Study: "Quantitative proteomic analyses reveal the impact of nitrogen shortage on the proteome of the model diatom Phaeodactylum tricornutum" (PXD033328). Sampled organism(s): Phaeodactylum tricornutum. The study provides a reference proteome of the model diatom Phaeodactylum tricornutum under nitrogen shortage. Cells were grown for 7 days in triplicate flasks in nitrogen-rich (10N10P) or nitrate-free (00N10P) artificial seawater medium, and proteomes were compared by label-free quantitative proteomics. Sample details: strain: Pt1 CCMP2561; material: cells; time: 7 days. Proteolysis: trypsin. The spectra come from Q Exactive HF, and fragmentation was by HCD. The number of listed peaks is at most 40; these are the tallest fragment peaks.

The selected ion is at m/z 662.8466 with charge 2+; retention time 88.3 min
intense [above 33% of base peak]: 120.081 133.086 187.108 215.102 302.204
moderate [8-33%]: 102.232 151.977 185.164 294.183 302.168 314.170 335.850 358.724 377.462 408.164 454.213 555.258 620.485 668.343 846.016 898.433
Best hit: DVVLETLTC(+57.02)FK [99%]
Molecular formula: C59H97N13O19S
Theoretical neutral mass: 1323.6744 Da
Mass error: +3.2 ppm
Share of listed intensity explained: 56%
Backbone bonds with an ion: 7 of 10
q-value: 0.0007
Protein: Delta-aminolevulinic acid dehydratase (PTTT1_LOCUS27502, A0A8J9TEJ3)
Stretches of unproven order: D1-V2, E5-T6, F10-K11
Peak assignments:
a2	187.11
b2	215.10
imm(F)	120.08
y3	454.21
y4	555.26
b3	314.17
y7	898.43
y2	294.18
y5	668.34